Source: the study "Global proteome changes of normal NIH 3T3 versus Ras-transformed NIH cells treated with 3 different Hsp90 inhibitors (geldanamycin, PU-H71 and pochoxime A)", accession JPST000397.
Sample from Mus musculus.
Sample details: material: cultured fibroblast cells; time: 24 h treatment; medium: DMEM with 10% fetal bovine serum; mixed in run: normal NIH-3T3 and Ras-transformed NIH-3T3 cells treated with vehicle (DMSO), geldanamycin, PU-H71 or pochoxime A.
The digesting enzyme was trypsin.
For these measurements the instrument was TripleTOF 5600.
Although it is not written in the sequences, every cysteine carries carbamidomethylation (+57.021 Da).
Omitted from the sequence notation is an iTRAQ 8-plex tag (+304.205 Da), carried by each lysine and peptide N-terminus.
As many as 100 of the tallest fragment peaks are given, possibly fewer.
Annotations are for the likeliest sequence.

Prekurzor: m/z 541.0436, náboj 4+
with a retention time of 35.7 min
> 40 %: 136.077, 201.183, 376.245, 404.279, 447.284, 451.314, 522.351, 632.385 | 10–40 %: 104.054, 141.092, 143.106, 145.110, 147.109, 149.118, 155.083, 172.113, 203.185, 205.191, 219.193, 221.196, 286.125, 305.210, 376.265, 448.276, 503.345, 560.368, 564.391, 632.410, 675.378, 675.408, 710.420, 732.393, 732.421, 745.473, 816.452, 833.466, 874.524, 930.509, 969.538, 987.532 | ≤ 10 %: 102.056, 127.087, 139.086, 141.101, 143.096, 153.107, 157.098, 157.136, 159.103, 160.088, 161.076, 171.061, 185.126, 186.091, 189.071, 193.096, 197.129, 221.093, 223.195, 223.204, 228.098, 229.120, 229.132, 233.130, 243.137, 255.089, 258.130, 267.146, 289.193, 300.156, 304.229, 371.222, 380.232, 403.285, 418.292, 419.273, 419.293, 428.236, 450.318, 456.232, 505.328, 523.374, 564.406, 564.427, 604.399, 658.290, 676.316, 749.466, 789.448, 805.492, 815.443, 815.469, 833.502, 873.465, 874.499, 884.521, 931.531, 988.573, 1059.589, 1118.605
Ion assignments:
104.054  imm M
136.077  imm Y
305.210  cleaved tag
376.245  b_1
419.293  a_2
447.284  b_2
451.314  y_1
505.328  y_2-NH3
522.351  y_2
560.368  b_3
675.408  b_4
710.420  y_4
732.421  b_5
815.469  b_6-H2O
833.466  b_6
873.465  y_5
930.509  b_7
969.538  b_8-H2O
987.532  b_8
Peptide call: AALDGTPGMIGYGMAK, probability 99%
Modifications: only the fixed ones | Formula: C81[13C]14H157N23[15N]2O27S2 | Precursor mass error: -3.7 ppm | Explained intensity: 39% | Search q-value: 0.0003 | Observed mass: 2160.145 Da